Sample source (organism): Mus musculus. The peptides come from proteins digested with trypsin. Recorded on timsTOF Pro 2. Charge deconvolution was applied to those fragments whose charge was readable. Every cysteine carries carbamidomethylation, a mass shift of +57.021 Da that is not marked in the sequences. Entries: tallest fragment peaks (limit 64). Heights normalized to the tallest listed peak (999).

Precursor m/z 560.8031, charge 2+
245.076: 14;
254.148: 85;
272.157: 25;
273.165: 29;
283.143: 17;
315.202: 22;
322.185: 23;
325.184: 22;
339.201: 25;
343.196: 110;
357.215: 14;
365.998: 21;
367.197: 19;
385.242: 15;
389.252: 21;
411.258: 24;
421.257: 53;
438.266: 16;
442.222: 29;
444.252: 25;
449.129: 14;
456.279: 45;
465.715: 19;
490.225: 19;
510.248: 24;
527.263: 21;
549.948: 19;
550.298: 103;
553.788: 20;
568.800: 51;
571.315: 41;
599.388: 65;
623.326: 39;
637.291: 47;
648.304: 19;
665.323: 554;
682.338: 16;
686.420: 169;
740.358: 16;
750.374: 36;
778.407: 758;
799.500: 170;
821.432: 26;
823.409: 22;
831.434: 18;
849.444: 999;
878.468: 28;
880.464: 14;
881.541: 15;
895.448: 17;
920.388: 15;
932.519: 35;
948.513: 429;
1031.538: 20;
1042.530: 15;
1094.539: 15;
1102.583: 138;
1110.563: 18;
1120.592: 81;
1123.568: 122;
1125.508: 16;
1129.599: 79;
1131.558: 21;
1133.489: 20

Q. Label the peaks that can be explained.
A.
ion	m/z
y(2) +FR	322.185
y(3) +V	421.257
y(4) +E	550.298
y(5) +D	665.323
y(6) +L	778.407
y(7) +A	849.444
y(8) +V	948.513
b(3) +ATV	272.157
b(4) +A	343.196
b(5) +L	456.279
y(7)-H2O	831.434
b(3)-H2O	254.148
b(4)-H2O	325.184
b(5)-H2O	438.266
b(7)-H2O	682.338
a(4)	315.202
precursor	1120.592
internal DE	245.076
internal TVAL	385.242

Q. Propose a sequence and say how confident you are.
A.
* ATVALDEVFR (confidence 99%)